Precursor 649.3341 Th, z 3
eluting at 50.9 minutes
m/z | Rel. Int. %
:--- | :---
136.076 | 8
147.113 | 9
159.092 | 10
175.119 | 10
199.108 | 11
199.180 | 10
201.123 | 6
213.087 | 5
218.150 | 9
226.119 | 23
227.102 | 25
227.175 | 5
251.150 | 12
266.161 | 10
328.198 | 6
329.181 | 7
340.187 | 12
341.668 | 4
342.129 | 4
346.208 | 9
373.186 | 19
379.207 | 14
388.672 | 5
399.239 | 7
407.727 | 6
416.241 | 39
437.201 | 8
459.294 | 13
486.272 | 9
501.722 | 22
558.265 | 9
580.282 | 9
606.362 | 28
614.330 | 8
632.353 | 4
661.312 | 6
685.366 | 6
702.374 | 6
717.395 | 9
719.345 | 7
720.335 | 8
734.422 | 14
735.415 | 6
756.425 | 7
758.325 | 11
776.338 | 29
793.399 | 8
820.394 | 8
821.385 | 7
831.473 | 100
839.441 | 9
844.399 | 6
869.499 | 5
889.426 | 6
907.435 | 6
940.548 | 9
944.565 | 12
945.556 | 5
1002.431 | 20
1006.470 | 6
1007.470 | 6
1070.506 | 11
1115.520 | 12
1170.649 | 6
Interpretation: HKYTMDPELPQFIQAK
Chance of being right: 99%
Precursor error: +1.9 ppm
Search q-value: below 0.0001
Residues the ladder does not order: H1-K2, Y3-M5
Annotated peaks: y7+ 831.473, y7++ 416.241, b6+ 776.338, y5+ 606.362, int. PE 227.102, int. PQ 226.119, b8++ 501.722, b8+ 1002.431, int. PQF 373.186, y6+ 734.422, y4+ 459.294, b9+ 1115.520, y8+ 944.565, int. PEL 340.187, b6-H2O+ 758.325, int. PE-CO 199.108, b2+ 266.161, y1+ 147.113, int. LPQF 486.272, b9++ 558.265, y3+ 346.208, y2+ 218.150, y6-NH3+ 717.395, imm Y 136.076, b7++ 437.201, int. PQFIQ 614.330, y3-NH3+ 329.181, y10+ 1170.649, y2-NH3+ 201.123, int. PQFIQA 685.366, y7-NH3++ 407.727, b5+ 661.312, y3-H2O+ 328.198, int. DP 213.087, b6++ 388.672, int. DPE 342.129
Another precursor seems to contribute: LLYNNVSNFGR, charge 2, m/z 648.84; its peaks: y1+ 175.119, b2+ 227.175, y3+ 379.207, y5+ 580.282, y7+ 793.399, y8+ 907.435, y9+ 1070.506

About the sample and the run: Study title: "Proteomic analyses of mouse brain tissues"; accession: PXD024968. Material from Mus musculus was analysed. The protease here was trypsin. Fragmentation by HCD; spectra measured on Q Exactive HF.